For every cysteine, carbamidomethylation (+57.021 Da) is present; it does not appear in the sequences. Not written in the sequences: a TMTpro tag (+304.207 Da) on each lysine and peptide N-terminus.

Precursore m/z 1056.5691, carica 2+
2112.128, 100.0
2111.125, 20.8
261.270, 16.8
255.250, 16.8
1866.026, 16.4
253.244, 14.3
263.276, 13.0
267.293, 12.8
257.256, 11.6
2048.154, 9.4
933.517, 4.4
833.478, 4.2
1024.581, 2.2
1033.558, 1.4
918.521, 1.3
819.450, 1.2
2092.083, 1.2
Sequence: SGDAAIVDM[Oxidation]VPGKPM
Match probability: 0.85
Mods: oxidation on M9
Theoretical neutral mass: 2111.1252 Da
Precursor mass error: -0.7 ppm
Share of listed intensity explained: 52%
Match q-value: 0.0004
Precursor neutral mass: 2111.124 Da
Cleavage: one end was not made by the enzyme
Residues whose order the peaks leave open: S1-I6, M9-V10, P11-K13, P14-M15
Peak annotations: 833.478 = y5 | 819.450 = b6 | 918.521 = b7 | 1033.558 = b8 | 1866.026 = b13 | 933.517 = b13^2+ | 2112.128 = precursor

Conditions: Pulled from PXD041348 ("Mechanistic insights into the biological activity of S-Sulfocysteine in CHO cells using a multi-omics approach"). Species: Cricetulus griseus. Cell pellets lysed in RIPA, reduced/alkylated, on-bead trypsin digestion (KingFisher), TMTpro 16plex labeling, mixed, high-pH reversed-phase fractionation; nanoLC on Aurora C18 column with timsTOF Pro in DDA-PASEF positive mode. Protein digestion was performed with trypsin. Instrument of acquisition: timsTOF Pro.